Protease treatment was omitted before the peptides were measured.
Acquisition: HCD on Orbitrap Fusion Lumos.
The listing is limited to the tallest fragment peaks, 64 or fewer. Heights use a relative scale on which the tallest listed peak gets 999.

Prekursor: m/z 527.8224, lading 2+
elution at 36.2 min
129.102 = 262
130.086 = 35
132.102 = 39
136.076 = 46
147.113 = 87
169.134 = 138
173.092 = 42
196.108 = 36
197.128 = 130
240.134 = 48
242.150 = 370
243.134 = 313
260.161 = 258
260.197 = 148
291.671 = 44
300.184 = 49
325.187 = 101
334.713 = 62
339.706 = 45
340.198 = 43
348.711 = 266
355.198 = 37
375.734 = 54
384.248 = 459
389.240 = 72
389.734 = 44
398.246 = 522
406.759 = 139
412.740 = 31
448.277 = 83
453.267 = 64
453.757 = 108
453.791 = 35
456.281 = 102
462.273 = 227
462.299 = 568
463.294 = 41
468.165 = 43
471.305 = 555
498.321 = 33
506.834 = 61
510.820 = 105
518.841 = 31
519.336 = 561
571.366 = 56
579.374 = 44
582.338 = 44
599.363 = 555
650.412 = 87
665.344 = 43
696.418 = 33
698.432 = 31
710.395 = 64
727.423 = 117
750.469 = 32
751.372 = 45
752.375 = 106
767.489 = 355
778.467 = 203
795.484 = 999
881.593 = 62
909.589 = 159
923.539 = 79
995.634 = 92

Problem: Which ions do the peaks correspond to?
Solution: 132.10 (y1); 260.16 (y2); 456.28 (y4); 471.31 (b4); 599.36 (b5); 300.18 (b5²⁺); 696.42 (b6); 348.71 (b6²⁺); 795.48 (b7); 398.25 (b7²⁺); 923.54 (b8); 462.27 (b8²⁺); 242.15 (y2-H2O); 243.13 (y2-NH3); 582.34 (b5-NH3); 291.67 (b5-NH3²⁺); 339.71 (b6-H2O²⁺); 340.20 (b6-NH3²⁺); 389.24 (b7-H2O²⁺); 389.73 (b7-NH3²⁺); 453.27 (b8-H2O²⁺); 453.76 (b8-NH3²⁺); 571.37 (a5); 767.49 (a7); 169.13 (int PV-CO); 197.13 (int PV); 325.19 (int QPV)

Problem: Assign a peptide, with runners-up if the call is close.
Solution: KRVSQPVQL [very high]

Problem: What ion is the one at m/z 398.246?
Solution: The m/z 398.246 peak is b7²⁺, meaning the first 7 residues (KRVSQPV), charge 2+.

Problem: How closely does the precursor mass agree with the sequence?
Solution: The calculated m/z is 527.8220, so the error is +0.7 ppm.

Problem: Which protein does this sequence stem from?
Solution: Kinesin-like protein KIF1B (KIF1B, O60333), residues 610 to 618.

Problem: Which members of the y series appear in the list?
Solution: y1, y2 and y4.